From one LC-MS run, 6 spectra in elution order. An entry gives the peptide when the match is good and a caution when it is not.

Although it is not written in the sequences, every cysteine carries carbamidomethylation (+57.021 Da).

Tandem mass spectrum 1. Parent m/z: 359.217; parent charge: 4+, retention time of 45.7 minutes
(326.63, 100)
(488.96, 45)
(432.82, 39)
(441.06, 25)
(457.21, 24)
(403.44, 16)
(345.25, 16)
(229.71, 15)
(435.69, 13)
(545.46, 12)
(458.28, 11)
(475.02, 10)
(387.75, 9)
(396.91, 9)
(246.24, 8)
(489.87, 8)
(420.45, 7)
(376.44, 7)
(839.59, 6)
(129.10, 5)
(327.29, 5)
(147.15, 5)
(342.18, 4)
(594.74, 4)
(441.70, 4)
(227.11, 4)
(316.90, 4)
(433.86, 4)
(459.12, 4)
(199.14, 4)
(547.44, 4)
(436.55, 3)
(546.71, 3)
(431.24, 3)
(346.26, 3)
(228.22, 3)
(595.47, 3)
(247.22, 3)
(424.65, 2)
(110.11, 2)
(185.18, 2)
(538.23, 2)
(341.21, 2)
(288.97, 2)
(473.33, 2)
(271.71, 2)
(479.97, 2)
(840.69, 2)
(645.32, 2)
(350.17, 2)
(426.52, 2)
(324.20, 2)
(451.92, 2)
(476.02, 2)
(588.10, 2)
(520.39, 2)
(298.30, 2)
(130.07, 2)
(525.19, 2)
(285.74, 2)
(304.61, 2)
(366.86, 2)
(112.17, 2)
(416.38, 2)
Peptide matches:
1) (+26.02)-ISDDIIRHIVVK - very likely, 90%
Calculated mass: 1432.8402 Da | Share of listed intensity explained: 66% | Protein's organism: Bacillus subtilis
Matched peaks:
(326.63, 100) <y8(3+) or b8(3+)>
(488.96, 45) <b8(2+)>
(432.82, 39) <y7(2+)>
(441.06, 25) <n/a>
(457.21, 24) <b4>
(403.44, 16) <y10(3+)>
(345.25, 16) <y3>
(229.71, 15) <y4(2+)>
(435.69, 13) <n/a>
(545.46, 12) <b9(2+)>
(458.28, 11) <n/a>
(475.02, 10) <n/a>
(387.75, 9) <n/a>
(396.91, 9) <b10(3+)>
(246.24, 8) <y2>
(489.87, 8) <n/a>
(420.45, 7) <b7(2+)>
(376.44, 7) <y6(2+)>
(839.59, 6) <b7>
(129.10, 5) <y1-H2O>
(327.29, 5) <y3-H2O>
(147.15, 5) <y1>
(342.18, 4) <b3>
(594.74, 4) <n/a>
(441.70, 4) <n/a>
(227.11, 4) <b2>
(316.90, 4) <n/a>
(433.86, 4) <n/a>
(459.12, 4) <n/a>
(199.14, 4) <a2>
(547.44, 4) <n/a>
(436.55, 3) <n/a>
(546.71, 3) <n/a>
(431.24, 3) <n/a>
(346.26, 3) <n/a>
(228.22, 3) <n/a>
(595.47, 3) <n/a>
(247.22, 3) <n/a>
(424.65, 2) <n/a>
(110.11, 2) <H immonium>
(185.18, 2) <n/a>
(538.23, 2) <n/a>
(341.21, 2) <n/a>
(288.97, 2) <n/a>
(473.33, 2) <n/a>
(271.71, 2) <n/a>
(479.97, 2) <n/a>
(840.69, 2) <b7 13C>
(645.32, 2) <n/a>
(350.17, 2) <n/a>
(426.52, 2) <n/a>
(324.20, 2) <n/a>
(451.92, 2) <n/a>
(476.02, 2) <n/a>
(588.10, 2) <n/a>
(520.39, 2) <n/a>
(298.30, 2) <n/a>
(130.07, 2) <n/a>
(525.19, 2) <n/a>
(285.74, 2) <n/a>
(304.61, 2) <n/a>
(366.86, 2) <n/a>
(112.17, 2) <n/a>
(416.38, 2) <n/a>

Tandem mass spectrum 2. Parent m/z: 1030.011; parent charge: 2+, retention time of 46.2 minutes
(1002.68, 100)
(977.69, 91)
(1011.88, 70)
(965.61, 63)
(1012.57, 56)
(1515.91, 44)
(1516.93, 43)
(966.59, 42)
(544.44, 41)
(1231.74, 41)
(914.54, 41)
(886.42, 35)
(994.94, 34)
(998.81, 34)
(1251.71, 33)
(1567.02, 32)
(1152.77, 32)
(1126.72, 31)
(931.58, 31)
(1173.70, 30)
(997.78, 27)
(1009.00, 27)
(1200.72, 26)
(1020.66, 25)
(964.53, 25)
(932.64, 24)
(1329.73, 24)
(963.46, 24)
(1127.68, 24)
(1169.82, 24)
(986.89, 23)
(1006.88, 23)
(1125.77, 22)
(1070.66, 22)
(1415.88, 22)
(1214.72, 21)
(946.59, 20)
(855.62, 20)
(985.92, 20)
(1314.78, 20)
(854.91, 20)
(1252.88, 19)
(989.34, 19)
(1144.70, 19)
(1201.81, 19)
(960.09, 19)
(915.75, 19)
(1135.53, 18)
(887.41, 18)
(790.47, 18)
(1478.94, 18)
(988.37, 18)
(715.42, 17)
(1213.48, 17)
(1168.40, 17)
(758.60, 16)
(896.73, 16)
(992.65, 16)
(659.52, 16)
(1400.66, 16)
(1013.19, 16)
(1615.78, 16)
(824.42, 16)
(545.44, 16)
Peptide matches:
1) PMDVTTYVEHGVADVGIAGK - likely, 80%
2) other - long shot, 20%
Matched peaks:
(1002.68, 100) <n/a>
(977.69, 91) <n/a>
(1011.88, 70) <n/a>
(965.61, 63) <n/a>
(1012.57, 56) <n/a>
(1515.91, 44) <y15>
(1516.93, 43) <y15 13C>
(966.59, 42) <n/a>
(544.44, 41) <y6 or b5>
(1231.74, 41) <n/a>
(914.54, 41) <n/a>
(886.42, 35) <y10>
(994.94, 34) <n/a>
(998.81, 34) <n/a>
(1251.71, 33) <y13>
(1567.02, 32) <n/a>
(1152.77, 32) <y12>
(1126.72, 31) <n/a>
(931.58, 31) <n/a>
(1173.70, 30) <b10>
(997.78, 27) <n/a>
(1009.00, 27) <n/a>
(1200.72, 26) <n/a>
(1020.66, 25) <n/a>
(964.53, 25) <n/a>
(932.64, 24) <n/a>
(1329.73, 24) <b12>
(963.46, 24) <n/a>
(1127.68, 24) <n/a>
(1169.82, 24) <n/a>
(986.89, 23) <n/a>
(1006.88, 23) <n/a>
(1125.77, 22) <n/a>
(1070.66, 22) <n/a>
(1415.88, 22) <n/a>
(1214.72, 21) <n/a>
(946.59, 20) <n/a>
(855.62, 20) <n/a>
(985.92, 20) <n/a>
(1314.78, 20) <n/a>
(854.91, 20) <n/a>
(1252.88, 19) <y13 13C>
(989.34, 19) <n/a>
(1144.70, 19) <n/a>
(1201.81, 19) <n/a>
(960.09, 19) <n/a>
(915.75, 19) <n/a>
(1135.53, 18) <n/a>
(887.41, 18) <y10 13C>
(790.47, 18) <b7-H2O>
(1478.94, 18) <n/a>
(988.37, 18) <n/a>
(715.42, 17) <n/a>
(1213.48, 17) <n/a>
(1168.40, 17) <n/a>
(758.60, 16) <y15(2+) or b14(2+)>
(896.73, 16) <n/a>
(992.65, 16) <n/a>
(659.52, 16) <y7>
(1400.66, 16) <b13>
(1013.19, 16) <n/a>
(1615.78, 16) <n/a>
(824.42, 16) <n/a>
(545.44, 16) <n/a>

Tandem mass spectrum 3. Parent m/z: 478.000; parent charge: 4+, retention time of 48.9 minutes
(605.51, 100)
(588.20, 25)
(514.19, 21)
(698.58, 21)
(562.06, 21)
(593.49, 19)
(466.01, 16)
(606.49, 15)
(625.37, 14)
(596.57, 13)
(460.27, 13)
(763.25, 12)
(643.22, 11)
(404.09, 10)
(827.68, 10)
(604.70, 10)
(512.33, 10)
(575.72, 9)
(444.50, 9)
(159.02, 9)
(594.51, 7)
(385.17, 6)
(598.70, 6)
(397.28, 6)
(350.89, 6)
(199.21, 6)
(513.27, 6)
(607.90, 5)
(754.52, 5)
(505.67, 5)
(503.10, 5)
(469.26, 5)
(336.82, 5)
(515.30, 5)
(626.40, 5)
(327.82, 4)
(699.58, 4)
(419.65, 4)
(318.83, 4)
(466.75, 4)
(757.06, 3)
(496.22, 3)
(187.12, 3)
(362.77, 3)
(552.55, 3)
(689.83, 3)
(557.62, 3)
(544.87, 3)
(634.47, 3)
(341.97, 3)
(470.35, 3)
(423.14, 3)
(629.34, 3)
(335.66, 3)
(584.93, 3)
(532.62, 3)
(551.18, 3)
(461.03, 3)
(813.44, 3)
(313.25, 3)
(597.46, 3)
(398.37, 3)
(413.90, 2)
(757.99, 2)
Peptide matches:
1) PSAEEWSIREVLDHLK - near certain, 99%
Calculated mass: 1907.9741 Da | Share of listed intensity explained: 59% | Protein's organism: Bacillus subtilis
Matched peaks:
(605.51, 100) <y10(2+)>
(588.20, 25) <n/a>
(514.19, 21) <b5>
(698.58, 21) <y11(2+)>
(562.06, 21) <y9(2+)>
(593.49, 19) <b10(2+)>
(466.01, 16) <y11(3+)>
(606.49, 15) <n/a>
(625.37, 14) <y5>
(596.57, 13) <y10-H2O(2+)>
(460.27, 13) <n/a>
(763.25, 12) <y12(2+)>
(643.22, 11) <b11(2+)>
(404.09, 10) <y10(3+)>
(827.68, 10) <y13(2+)>
(604.70, 10) <n/a>
(512.33, 10) <y4>
(575.72, 9) <y14(3+)>
(444.50, 9) <n/a>
(159.02, 9) <W immonium>
(594.51, 7) <n/a>
(385.17, 6) <b4>
(598.70, 6) <n/a>
(397.28, 6) <y3>
(350.89, 6) <n/a>
(199.21, 6) <n/a>
(513.27, 6) <n/a>
(607.90, 5) <n/a>
(754.52, 5) <n/a>
(505.67, 5) <n/a>
(503.10, 5) <n/a>
(469.26, 5) <n/a>
(336.82, 5) <n/a>
(515.30, 5) <b5 13C>
(626.40, 5) <y5 13C>
(327.82, 4) <n/a>
(699.58, 4) <n/a>
(419.65, 4) <n/a>
(318.83, 4) <n/a>
(466.75, 4) <n/a>
(757.06, 3) <n/a>
(496.22, 3) <n/a>
(187.12, 3) <n/a>
(362.77, 3) <n/a>
(552.55, 3) <n/a>
(689.83, 3) <n/a>
(557.62, 3) <n/a>
(544.87, 3) <n/a>
(634.47, 3) <n/a>
(341.97, 3) <n/a>
(470.35, 3) <n/a>
(423.14, 3) <n/a>
(629.34, 3) <n/a>
(335.66, 3) <n/a>
(584.93, 3) <n/a>
(532.62, 3) <n/a>
(551.18, 3) <n/a>
(461.03, 3) <n/a>
(813.44, 3) <n/a>
(313.25, 3) <n/a>
(597.46, 3) <n/a>
(398.37, 3) <n/a>
(413.90, 2) <n/a>
(757.99, 2) <n/a>

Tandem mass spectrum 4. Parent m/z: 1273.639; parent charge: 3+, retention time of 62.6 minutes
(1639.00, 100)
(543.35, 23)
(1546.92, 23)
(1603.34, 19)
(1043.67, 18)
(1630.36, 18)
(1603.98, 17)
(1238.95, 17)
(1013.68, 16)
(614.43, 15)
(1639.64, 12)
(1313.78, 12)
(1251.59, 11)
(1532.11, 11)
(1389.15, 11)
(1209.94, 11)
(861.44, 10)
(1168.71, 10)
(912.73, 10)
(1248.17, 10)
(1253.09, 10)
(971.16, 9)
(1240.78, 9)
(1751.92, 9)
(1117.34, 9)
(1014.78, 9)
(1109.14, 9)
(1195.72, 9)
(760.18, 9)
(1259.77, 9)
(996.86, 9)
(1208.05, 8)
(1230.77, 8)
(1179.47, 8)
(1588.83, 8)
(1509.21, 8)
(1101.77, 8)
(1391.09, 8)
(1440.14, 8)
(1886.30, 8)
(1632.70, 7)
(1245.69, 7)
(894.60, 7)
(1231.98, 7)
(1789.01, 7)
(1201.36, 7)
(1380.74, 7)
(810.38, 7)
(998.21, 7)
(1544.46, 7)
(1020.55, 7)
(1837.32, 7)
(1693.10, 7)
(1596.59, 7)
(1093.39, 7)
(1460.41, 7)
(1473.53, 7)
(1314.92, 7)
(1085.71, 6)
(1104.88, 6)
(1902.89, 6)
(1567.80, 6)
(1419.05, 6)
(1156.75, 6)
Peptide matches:
1) GQELTVQEASPESFEGVNIALFSAGGSVSQ(+0.98)ALAPEAVK - toss-up, 40%
2) GQELTVQEASPESFEGVN(+0.98)IALFSAGGSVSQALAPEAVK - long shot, 20%
3) other - toss-up, 40%
These differ only in where the modification sits.
Matched peaks for the first candidate:
(1639.00, 100) <b33(2+)>
(543.35, 23) <y5>
(1546.92, 23) <b31(2+)>
(1603.34, 19) <b32(2+)>
(1043.67, 18) <b10>
(1630.36, 18) <n/a>
(1603.98, 17) <n/a>
(1238.95, 17) <n/a>
(1013.68, 16) <n/a>
(614.43, 15) <y6>
(1639.64, 12) <n/a>
(1313.78, 12) <n/a>
(1251.59, 11) <b12-H2O>
(1532.11, 11) <y31(2+)>
(1389.15, 11) <y28(2+)>
(1209.94, 11) <n/a>
(861.44, 10) <n/a>
(1168.71, 10) <n/a>
(912.73, 10) <n/a>
(1248.17, 10) <n/a>
(1253.09, 10) <b24(2+)>
(971.16, 9) <n/a>
(1240.78, 9) <y13-NH3>
(1751.92, 9) <b35(2+)>
(1117.34, 9) <n/a>
(1014.78, 9) <n/a>
(1109.14, 9) <n/a>
(1195.72, 9) <n/a>
(760.18, 9) <n/a>
(1259.77, 9) <n/a>
(996.86, 9) <n/a>
(1208.05, 8) <n/a>
(1230.77, 8) <n/a>
(1179.47, 8) <n/a>
(1588.83, 8) <n/a>
(1509.21, 8) <n/a>
(1101.77, 8) <n/a>
(1391.09, 8) <n/a>
(1440.14, 8) <n/a>
(1886.30, 8) <n/a>
(1632.70, 7) <b15>
(1245.69, 7) <n/a>
(894.60, 7) <n/a>
(1231.98, 7) <n/a>
(1789.01, 7) <b17>
(1201.36, 7) <n/a>
(1380.74, 7) <n/a>
(810.38, 7) <y17(2+)>
(998.21, 7) <n/a>
(1544.46, 7) <n/a>
(1020.55, 7) <n/a>
(1837.32, 7) <n/a>
(1693.10, 7) <n/a>
(1596.59, 7) <y32(2+)>
(1093.39, 7) <n/a>
(1460.41, 7) <n/a>
(1473.53, 7) <n/a>
(1314.92, 7) <n/a>
(1085.71, 6) <n/a>
(1104.88, 6) <n/a>
(1902.89, 6) <b18>
(1567.80, 6) <n/a>
(1419.05, 6) <n/a>
(1156.75, 6) <n/a>

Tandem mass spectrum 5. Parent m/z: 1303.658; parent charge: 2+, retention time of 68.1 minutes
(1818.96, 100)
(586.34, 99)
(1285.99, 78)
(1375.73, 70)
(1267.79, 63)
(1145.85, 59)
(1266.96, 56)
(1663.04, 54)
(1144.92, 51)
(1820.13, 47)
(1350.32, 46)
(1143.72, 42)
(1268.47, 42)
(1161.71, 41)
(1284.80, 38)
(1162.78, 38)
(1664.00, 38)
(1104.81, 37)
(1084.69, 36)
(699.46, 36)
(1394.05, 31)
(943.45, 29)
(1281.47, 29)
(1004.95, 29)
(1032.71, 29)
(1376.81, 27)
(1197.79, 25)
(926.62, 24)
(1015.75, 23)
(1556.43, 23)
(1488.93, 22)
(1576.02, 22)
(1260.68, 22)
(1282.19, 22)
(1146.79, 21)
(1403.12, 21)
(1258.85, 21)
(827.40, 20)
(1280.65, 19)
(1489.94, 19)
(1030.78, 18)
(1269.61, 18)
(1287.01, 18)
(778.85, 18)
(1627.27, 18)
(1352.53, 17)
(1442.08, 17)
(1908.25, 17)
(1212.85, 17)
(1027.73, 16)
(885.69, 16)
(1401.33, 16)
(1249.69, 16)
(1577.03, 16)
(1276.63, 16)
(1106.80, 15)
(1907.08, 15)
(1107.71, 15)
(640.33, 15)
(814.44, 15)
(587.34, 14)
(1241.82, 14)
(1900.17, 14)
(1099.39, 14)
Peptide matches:
1) QEMLATIGVSSIDDLFADIPENVK with an M+1 precursor - near certain, 99%
Calculated mass: 2604.2993 Da | Share of listed intensity explained: 44% | Protein's organism: Bacillus subtilis
Matched peaks:
(1818.96, 100) <y17>
(586.34, 99) <y5>
(1285.99, 78) <n/a>
(1375.73, 70) <y12>
(1267.79, 63) <n/a>
(1145.85, 59) <y10>
(1266.96, 56) <n/a>
(1663.04, 54) <y15>
(1144.92, 51) <n/a>
(1820.13, 47) <y17 13C>
(1350.32, 46) <n/a>
(1143.72, 42) <n/a>
(1268.47, 42) <n/a>
(1161.71, 41) <n/a>
(1284.80, 38) <n/a>
(1162.78, 38) <n/a>
(1664.00, 38) <y15 13C>
(1104.81, 37) <n/a>
(1084.69, 36) <n/a>
(699.46, 36) <y6>
(1394.05, 31) <n/a>
(943.45, 29) <b9>
(1281.47, 29) <n/a>
(1004.95, 29) <n/a>
(1032.71, 29) <y9>
(1376.81, 27) <y12 13C>
(1197.79, 25) <n/a>
(926.62, 24) <b9-NH3>
(1015.75, 23) <n/a>
(1556.43, 23) <n/a>
(1488.93, 22) <y13>
(1576.02, 22) <y14>
(1260.68, 22) <y11>
(1282.19, 22) <n/a>
(1146.79, 21) <y10 13C>
(1403.12, 21) <n/a>
(1258.85, 21) <n/a>
(827.40, 20) <b8-NH3>
(1280.65, 19) <n/a>
(1489.94, 19) <y13 13C>
(1030.78, 18) <b10>
(1269.61, 18) <n/a>
(1287.01, 18) <n/a>
(778.85, 18) <n/a>
(1627.27, 18) <n/a>
(1352.53, 17) <n/a>
(1442.08, 17) <n/a>
(1908.25, 17) <b18 13C>
(1212.85, 17) <n/a>
(1027.73, 16) <n/a>
(885.69, 16) <y8>
(1401.33, 16) <n/a>
(1249.69, 16) <n/a>
(1577.03, 16) <y14 13C>
(1276.63, 16) <n/a>
(1106.80, 15) <n/a>
(1907.08, 15) <b18>
(1107.71, 15) <n/a>
(640.33, 15) <n/a>
(814.44, 15) <y7>
(587.34, 14) <y5 13C>
(1241.82, 14) <n/a>
(1900.17, 14) <n/a>
(1099.39, 14) <n/a>

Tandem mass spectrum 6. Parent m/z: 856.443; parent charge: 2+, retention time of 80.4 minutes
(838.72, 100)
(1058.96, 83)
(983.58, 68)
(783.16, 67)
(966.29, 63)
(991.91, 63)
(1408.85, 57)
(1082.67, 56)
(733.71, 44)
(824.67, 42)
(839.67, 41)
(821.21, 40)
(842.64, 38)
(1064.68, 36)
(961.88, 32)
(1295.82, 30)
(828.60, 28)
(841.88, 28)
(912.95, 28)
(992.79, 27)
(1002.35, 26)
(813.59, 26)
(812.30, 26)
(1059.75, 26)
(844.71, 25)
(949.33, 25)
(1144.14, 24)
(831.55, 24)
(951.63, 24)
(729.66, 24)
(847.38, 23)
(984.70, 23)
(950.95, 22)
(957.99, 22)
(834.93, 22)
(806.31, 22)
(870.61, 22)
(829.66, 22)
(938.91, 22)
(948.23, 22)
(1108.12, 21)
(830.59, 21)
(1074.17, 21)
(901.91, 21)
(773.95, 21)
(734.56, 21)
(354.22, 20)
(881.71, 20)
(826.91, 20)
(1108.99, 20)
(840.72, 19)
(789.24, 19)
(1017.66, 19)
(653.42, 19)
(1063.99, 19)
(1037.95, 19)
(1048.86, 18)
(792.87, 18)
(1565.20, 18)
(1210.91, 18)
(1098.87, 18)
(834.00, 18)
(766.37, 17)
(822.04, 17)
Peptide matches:
1) TYELTDFIVNVLGVE - likely, 70%
2) other - long shot, 30%
Matched peaks:
(838.72, 100) <n/a>
(1058.96, 83) <n/a>
(983.58, 68) <b8>
(783.16, 67) <n/a>
(966.29, 63) <n/a>
(991.91, 63) <n/a>
(1408.85, 57) <b12>
(1082.67, 56) <b9>
(733.71, 44) <n/a>
(824.67, 42) <n/a>
(839.67, 41) <n/a>
(821.21, 40) <n/a>
(842.64, 38) <y8>
(1064.68, 36) <b9-H2O>
(961.88, 32) <n/a>
(1295.82, 30) <b11>
(828.60, 28) <n/a>
(841.88, 28) <n/a>
(912.95, 28) <n/a>
(992.79, 27) <n/a>
(1002.35, 26) <n/a>
(813.59, 26) <n/a>
(812.30, 26) <n/a>
(1059.75, 26) <n/a>
(844.71, 25) <n/a>
(949.33, 25) <n/a>
(1144.14, 24) <n/a>
(831.55, 24) <n/a>
(951.63, 24) <n/a>
(729.66, 24) <y7>
(847.38, 23) <n/a>
(984.70, 23) <b8 13C>
(950.95, 22) <n/a>
(957.99, 22) <n/a>
(834.93, 22) <n/a>
(806.31, 22) <n/a>
(870.61, 22) <b7>
(829.66, 22) <n/a>
(938.91, 22) <n/a>
(948.23, 22) <n/a>
(1108.12, 21) <n/a>
(830.59, 21) <n/a>
(1074.17, 21) <n/a>
(901.91, 21) <n/a>
(773.95, 21) <n/a>
(734.56, 21) <n/a>
(354.22, 20) <n/a>
(881.71, 20) <n/a>
(826.91, 20) <n/a>
(1108.99, 20) <n/a>
(840.72, 19) <n/a>
(789.24, 19) <n/a>
(1017.66, 19) <n/a>
(653.42, 19) <n/a>
(1063.99, 19) <n/a>
(1037.95, 19) <n/a>
(1048.86, 18) <n/a>
(792.87, 18) <n/a>
(1565.20, 18) <n/a>
(1210.91, 18) <n/a>
(1098.87, 18) <n/a>
(834.00, 18) <n/a>
(766.37, 17) <n/a>
(822.04, 17) <n/a>

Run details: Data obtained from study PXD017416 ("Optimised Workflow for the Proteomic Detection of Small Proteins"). Species: Bacillus subtilis subsp. subtilis str. 168. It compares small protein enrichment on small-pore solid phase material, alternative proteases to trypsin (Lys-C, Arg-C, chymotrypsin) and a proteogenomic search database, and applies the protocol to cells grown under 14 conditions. The sample: strain: 168 trp+; material: cells (intracellular proteins); extract: Lys-C digest; method: LTQ Orbitrap Elite, CID. Cleavage enzyme: trypsin. Precursor fragmentation: CID. Fragment tolerance: 0.5 m/z.